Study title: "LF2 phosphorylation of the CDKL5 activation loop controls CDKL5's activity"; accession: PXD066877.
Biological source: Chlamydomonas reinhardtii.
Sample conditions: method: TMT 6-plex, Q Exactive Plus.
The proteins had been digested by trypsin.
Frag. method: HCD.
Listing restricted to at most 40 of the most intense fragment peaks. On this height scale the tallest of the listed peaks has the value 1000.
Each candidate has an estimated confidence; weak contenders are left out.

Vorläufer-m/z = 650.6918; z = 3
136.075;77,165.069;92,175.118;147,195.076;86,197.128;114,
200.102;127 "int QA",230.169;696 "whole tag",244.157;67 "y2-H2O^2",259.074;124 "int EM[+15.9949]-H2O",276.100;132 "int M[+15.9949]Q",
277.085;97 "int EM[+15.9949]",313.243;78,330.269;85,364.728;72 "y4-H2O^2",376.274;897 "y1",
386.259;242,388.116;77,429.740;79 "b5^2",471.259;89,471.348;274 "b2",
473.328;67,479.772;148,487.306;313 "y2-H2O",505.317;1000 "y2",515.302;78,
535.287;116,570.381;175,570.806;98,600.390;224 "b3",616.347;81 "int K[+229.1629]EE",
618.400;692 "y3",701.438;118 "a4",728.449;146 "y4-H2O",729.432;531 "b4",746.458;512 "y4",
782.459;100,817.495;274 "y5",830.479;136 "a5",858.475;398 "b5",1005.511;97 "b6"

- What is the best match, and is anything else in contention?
  LK[+229.1629]EEEM[+15.9949]QAQIEK[+229.1629]
Assignment confidence: almost certain

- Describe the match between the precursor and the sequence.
  Theoretical m/z = 650.6921, thus error = -0.5 ppm.

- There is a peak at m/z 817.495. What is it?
  m/z 817.495 is assigned as y5, that is, the last 5 residues (AQIEK), charge 1+.

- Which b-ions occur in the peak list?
  b2, b3, b4, b5 and b6.